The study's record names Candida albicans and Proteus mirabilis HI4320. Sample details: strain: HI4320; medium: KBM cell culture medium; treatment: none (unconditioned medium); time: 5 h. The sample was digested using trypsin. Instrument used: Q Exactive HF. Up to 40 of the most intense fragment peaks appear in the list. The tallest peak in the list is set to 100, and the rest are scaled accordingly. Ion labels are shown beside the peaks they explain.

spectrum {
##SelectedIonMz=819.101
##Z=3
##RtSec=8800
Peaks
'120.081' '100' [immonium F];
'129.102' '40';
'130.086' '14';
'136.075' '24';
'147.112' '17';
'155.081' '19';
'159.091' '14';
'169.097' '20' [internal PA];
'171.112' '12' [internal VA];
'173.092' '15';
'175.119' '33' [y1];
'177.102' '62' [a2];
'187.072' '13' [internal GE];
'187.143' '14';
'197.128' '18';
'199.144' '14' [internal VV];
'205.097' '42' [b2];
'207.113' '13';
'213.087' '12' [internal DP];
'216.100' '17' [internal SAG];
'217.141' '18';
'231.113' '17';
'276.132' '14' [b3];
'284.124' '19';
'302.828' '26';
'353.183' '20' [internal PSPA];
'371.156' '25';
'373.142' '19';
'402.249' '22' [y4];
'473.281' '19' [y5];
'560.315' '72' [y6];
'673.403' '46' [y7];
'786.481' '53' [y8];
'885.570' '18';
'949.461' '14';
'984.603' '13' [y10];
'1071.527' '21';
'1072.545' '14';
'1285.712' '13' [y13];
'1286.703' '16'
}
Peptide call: GFAGEDPSPALKDADVVLISAGVAR - high
Modified residues: none
Formula: C108H175N29O36
Protein match: Malate dehydrogenase (mdh, B4F2A1)
Protein positions: 57-81
Taxon: Proteus mirabilis
Order taken from the database: G1-F2, G4-K12, D13-D15, G22-A24